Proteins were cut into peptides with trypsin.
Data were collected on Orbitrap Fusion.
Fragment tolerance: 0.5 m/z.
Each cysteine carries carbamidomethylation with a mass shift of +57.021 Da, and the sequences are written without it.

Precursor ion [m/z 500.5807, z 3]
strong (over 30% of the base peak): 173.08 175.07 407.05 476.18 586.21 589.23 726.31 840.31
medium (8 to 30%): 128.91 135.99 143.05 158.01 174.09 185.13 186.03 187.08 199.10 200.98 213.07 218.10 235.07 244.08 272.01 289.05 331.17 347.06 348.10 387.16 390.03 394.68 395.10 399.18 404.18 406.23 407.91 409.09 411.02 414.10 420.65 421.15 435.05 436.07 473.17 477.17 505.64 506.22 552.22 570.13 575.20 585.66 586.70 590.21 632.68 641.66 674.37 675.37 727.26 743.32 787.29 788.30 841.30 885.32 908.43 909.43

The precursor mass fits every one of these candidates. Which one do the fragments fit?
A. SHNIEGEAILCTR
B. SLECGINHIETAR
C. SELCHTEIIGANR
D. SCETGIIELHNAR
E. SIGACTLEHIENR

SLECGINHIETAR, choice B. Matched b and y ion counts: 4 for A, 12 for B, 5 for C, 1 for D and 7 for E.

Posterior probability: 0.99
Matched peaks: 175.07 (y1); 347.06 (y3); 476.18 (y4); 589.23 (y5); 726.31 (y6); 840.31 (y7); 420.65 (y7++); 506.22 (y9++); 586.21 (y10++); 200.98 (b2); 158.01 (y1-NH3); 173.08 (a2); 727.26 (y6 isotope); 841.30 (y7 isotope)